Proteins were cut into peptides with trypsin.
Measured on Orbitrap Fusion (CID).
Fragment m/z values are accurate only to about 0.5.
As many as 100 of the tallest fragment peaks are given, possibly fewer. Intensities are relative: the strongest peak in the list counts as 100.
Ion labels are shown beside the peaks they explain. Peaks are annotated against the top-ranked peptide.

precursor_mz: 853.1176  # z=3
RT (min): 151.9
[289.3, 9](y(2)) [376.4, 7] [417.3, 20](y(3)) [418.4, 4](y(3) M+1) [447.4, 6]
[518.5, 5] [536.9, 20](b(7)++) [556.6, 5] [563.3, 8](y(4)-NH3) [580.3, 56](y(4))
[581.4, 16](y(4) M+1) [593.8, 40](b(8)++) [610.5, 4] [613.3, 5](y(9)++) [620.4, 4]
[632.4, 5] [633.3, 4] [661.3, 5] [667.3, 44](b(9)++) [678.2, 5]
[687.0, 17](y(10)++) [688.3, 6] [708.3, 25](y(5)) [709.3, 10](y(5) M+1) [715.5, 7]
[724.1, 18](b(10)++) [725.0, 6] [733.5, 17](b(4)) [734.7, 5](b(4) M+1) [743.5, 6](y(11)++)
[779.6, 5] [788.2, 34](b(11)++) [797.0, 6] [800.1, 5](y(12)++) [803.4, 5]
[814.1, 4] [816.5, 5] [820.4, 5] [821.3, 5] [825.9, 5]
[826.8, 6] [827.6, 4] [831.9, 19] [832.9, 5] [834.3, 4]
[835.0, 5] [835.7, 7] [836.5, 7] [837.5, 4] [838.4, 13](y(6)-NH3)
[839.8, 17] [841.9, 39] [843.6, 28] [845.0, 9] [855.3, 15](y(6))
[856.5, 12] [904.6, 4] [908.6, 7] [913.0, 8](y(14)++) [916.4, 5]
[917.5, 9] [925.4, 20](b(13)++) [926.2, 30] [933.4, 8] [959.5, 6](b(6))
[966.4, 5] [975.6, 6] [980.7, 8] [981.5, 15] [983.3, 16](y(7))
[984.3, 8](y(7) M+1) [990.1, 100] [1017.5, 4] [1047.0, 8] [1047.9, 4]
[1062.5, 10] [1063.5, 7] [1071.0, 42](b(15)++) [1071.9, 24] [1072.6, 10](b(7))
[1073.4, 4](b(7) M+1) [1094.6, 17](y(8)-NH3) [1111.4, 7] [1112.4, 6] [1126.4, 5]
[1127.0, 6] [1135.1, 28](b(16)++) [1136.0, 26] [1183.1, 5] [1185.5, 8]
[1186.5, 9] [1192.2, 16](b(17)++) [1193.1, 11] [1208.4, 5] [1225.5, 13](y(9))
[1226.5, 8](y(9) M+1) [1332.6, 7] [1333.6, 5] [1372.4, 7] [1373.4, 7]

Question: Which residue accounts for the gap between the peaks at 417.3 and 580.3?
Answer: The gap amounts to 163.0; the matching residue is tyrosine (Y) at residue mass 163.1.

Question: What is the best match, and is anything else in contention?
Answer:
1. LK[+229.1629]FDPELLFNQQFQYQNR (prob. 0.99)